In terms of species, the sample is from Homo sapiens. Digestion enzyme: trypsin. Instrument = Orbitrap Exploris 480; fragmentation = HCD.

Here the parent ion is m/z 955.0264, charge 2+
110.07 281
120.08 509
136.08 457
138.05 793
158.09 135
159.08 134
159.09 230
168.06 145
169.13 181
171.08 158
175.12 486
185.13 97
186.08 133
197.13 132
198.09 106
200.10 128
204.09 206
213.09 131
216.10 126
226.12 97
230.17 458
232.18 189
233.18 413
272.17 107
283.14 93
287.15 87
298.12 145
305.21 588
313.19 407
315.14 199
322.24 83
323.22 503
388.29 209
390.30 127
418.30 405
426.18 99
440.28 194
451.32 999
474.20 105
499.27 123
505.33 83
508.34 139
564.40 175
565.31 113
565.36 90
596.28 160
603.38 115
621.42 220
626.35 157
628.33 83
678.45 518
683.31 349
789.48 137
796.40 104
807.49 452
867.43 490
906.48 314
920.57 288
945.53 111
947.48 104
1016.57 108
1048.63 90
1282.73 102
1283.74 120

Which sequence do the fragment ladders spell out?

For the precursor at m/z 955.0264 in charge state 2+, the neutral mass is 1908.038 Da.

y series, read from the C-terminus, starting from water plus a proton (19.018):
y1 451.32: +432.30 = K(+304.21)
y2 564.40: +113.08 = L/I
y3 621.42: +57.02 = G
y4 678.45: +57.03 = G
y5 807.49: +129.04 = E
y6 920.57: +113.08 = L/I
y7 1048.63: +128.06 = Q
y9 1282.73: +234.10 = a gap that fits A + Y, or F + S, or H + P (order open)
Between the last y ion and the whole peptide (MH+): 626.32 = a gap that this step does not resolve

b ions, from the N-terminus, starting at a proton (1.007):
b2 185.13: +184.12 = a gap that fits A + L/I (order open)
b3 313.19: +128.06 = Q
b4 499.27: +186.08 = W

Across the two ladders, b 499.27 to the complement of y 1282.73: 128.05 = Q

Result: (184.12 Da)QWQ(234.10 Da)QLEGGLK(tmtpro), incomplete where a mass is shown. L is written for L/I.

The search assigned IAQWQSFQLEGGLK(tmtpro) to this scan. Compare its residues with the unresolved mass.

Gap 184.12 -> IA (184.121)
Gap 234.10 -> SF (234.100)
The peptide's calculated mass is 1908.043 Da.

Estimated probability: 99%
Matched peaks: imm(F) 120.08, imm(W) 159.09, b2 185.13, cleaved tag 305.21, b3 313.19, y1 451.32, b4 499.27, y2 564.40, y3 621.42, y4 678.45, y5-H2O 789.48, y5 807.49, y6 920.57, y7 1048.63, y9 1282.73, y9 isotope 1283.74